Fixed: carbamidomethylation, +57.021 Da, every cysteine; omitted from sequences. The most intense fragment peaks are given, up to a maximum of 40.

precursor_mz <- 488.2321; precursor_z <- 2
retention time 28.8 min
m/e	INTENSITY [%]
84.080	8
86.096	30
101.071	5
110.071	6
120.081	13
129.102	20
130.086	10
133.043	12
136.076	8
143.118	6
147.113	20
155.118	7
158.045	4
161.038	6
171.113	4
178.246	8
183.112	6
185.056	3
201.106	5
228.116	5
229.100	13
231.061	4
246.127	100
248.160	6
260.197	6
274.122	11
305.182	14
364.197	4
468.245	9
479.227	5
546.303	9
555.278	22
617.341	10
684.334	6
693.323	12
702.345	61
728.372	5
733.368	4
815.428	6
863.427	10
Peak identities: 84.080 -> Imm-K-NH3, 86.096 -> Imm-L/I, 120.081 -> Imm-F, 129.102 -> y1-H2O, 130.086 -> y1-NH3, 133.043 -> a1, 136.076 -> Imm-Y, 147.113 -> y1, 246.127 -> a2, 248.160 -> y2, 274.122 -> b2, 305.182 -> y3, 468.245 -> y4, 479.227 -> p-H2O^2, 555.278 -> y5, 684.334 -> y6-H2O, 702.345 -> y6, 815.428 -> y7
ID: CIFSYGTK 99%
Modifications: only the fixed ones | Elemental formula: C44H66N10O13S | Calculated mass: 974.4532 Da | Share of listed intensity explained: 72% | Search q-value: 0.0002 | Observed mass: 974.450 Da | Order taken from the database: none

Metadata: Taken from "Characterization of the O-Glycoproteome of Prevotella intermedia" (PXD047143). The sample was obtained from Prevotella intermedia ATCC 25611 = DSM 20706. Experimental condition: strain: ATCC 25611. Digestion: trypsin. The mass spectrometer was Orbitrap Fusion Lumos.